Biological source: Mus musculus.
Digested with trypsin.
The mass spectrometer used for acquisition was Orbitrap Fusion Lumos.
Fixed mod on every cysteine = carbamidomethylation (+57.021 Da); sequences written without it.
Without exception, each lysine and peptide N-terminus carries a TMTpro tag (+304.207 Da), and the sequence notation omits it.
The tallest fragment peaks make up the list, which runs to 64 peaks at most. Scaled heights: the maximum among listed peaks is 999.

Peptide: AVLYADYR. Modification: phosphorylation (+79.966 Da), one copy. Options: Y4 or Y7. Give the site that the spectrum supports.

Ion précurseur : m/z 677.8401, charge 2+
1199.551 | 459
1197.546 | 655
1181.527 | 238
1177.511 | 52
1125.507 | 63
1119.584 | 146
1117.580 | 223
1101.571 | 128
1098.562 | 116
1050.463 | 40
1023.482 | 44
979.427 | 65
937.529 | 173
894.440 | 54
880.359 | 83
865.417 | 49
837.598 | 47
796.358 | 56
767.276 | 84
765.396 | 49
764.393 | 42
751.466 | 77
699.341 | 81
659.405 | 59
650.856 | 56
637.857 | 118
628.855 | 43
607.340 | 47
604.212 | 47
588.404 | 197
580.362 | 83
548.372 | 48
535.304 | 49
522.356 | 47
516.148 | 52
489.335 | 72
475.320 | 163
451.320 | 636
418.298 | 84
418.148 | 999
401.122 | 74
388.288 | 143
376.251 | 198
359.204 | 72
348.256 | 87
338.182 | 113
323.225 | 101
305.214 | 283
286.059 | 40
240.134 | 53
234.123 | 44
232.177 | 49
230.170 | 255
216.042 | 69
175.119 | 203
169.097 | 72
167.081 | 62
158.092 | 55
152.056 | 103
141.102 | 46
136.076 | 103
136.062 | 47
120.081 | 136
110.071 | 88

AVLYADY[+79.9663]R, modified at Y7. On the basis of y2 at 418.148, b4 at 751.466 and b6 at 937.529, the site that fits is Y7, not Y4.

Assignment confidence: very strong
Peak assignments: 418.148 = y2, 305.214 = whole tag, 175.119 = y1, 376.251 = b1, 588.404 = b3, 937.529 = b6, 475.320 = b2, 136.076 = Y immonium, 348.256 = a1, 767.276 = y5, 880.359 = y6, 751.466 = b4, 401.122 = y2-NH3, 216.042 = Y(ph) immonium, 979.427 = y7, 158.092 = y1-NH3, 516.148 = y3-NH3, 604.212 = y4, 628.855 = p-H3PO4++